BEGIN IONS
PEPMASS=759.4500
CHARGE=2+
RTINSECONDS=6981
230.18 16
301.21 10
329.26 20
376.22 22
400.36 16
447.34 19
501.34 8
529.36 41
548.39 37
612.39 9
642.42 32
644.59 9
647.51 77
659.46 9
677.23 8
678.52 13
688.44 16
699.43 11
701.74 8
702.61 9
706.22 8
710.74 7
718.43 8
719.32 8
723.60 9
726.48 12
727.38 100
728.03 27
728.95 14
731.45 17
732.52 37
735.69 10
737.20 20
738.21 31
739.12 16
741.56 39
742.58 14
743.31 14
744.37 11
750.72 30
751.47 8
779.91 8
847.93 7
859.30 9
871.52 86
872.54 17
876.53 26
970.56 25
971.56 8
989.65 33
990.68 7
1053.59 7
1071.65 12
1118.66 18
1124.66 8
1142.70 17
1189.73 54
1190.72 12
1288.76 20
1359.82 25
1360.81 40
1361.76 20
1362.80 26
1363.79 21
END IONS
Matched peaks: y1 at 376.22, y2 at 447.34, y3 at 548.39, y4 at 647.51, y6 at 876.53, y7 at 989.65, y8 at 1118.66, y9 at 1189.73, b1 at 329.26, b2 at 400.36, b3 at 529.36, b4 at 642.42, b6 at 871.52, b7 at 970.56, b8 at 1071.65, b9 at 1142.70, b8-H2O at 1053.59, b9-H2O at 1124.66, a1 at 301.21, a3 at 501.34, precursor-H2O++ at 750.72, b6 isotope at 872.54, y7 isotope at 990.68, y9 isotope at 1190.72
Putative peptide: [TMT6plex]-VAELNDVTAK[TMT6plex], 0.99
Precursor error: -0.8 ppm
Explained intensity: 47%
Bonds covered: 8 of 9
Protein match: RING finger protein 141 (Rnf141, Q99MB7)
Residues: 42-51
Protein's organism: Mus musculus
Neutral mass: 1516.885 Da
Order not fixed by the main ion series: N5-D6

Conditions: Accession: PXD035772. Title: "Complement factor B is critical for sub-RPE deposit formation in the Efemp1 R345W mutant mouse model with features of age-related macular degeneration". Biological source: Mus musculus. The study tests whether alternative complement pathway factor B (Cfb) is needed for sub-RPE deposit formation in Efemp1 R345W knock-in mice, a model with features of age-related macular degeneration. Eye proteomes from aged mice of different genotypes were compared by TMT11 multiplexed quantitative proteomics. All runs are fractions of one pooled labelled sample. Digestion was done with trypsin. Setup: Orbitrap Fusion Lumos, CID. Fragment m/z values are accurate only to about 0.5.